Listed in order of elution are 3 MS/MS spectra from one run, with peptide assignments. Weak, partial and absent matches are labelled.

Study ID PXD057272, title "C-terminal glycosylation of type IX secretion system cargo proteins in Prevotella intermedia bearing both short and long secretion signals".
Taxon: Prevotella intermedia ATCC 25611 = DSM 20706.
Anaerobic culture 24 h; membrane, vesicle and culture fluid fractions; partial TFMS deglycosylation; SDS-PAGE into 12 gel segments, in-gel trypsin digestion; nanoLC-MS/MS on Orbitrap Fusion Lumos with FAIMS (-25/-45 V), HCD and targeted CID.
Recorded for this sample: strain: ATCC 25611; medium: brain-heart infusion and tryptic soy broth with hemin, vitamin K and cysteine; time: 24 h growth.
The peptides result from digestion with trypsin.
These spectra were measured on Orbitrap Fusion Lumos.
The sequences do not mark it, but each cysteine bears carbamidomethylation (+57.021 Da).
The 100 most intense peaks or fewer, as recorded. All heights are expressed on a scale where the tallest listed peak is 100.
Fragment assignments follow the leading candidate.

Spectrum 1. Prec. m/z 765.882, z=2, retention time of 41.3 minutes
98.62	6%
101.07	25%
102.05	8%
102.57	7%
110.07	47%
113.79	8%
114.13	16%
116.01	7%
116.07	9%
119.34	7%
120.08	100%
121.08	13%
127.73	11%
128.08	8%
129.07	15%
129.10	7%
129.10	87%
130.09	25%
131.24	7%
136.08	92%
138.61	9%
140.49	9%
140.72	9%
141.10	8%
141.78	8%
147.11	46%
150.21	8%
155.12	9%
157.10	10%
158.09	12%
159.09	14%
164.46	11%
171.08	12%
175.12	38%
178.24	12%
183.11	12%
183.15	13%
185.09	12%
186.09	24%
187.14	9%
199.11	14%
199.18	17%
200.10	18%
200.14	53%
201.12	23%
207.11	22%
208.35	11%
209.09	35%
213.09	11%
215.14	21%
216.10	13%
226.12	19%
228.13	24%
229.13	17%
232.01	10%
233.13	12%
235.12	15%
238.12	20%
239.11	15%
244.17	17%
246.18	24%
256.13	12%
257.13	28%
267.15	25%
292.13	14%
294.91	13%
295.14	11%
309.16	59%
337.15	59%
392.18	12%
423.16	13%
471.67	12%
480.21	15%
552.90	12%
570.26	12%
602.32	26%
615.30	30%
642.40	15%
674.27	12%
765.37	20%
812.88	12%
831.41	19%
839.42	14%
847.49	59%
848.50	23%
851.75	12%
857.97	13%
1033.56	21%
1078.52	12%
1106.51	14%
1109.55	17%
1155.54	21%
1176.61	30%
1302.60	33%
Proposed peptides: none found
Observed mass: 1529.749 Da

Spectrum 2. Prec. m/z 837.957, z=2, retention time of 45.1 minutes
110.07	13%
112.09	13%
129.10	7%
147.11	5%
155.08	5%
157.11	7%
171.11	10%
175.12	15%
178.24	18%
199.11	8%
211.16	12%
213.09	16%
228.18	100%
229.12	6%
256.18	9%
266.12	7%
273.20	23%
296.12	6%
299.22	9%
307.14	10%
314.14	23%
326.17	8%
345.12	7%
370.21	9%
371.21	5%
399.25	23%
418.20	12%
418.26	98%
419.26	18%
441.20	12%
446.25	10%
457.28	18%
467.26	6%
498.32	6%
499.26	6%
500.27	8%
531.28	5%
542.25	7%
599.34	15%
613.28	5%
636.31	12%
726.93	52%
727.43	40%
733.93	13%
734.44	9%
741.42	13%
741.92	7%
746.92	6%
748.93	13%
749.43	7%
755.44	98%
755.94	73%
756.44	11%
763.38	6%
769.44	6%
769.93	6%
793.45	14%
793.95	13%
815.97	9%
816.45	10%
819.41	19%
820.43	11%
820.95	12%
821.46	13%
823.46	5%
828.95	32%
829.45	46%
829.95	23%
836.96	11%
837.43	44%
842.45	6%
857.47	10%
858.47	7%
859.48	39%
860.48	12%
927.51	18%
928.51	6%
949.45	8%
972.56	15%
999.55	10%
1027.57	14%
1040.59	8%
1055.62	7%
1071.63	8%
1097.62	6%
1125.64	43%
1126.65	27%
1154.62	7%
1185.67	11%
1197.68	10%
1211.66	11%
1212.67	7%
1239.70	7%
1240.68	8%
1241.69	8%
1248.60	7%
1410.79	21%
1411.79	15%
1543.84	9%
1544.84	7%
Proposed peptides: none found
Observed mass: 1673.899 Da

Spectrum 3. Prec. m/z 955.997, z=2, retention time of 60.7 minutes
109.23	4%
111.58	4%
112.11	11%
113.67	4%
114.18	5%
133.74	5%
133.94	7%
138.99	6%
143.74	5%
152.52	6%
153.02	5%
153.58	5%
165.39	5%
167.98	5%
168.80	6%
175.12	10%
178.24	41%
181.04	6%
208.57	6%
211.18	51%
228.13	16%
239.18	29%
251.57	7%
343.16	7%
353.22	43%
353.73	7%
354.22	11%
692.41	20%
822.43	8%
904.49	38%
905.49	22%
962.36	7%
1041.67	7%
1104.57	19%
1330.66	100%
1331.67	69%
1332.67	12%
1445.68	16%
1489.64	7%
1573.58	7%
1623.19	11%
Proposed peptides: no peptide assigned
Observed mass: 1909.979 Da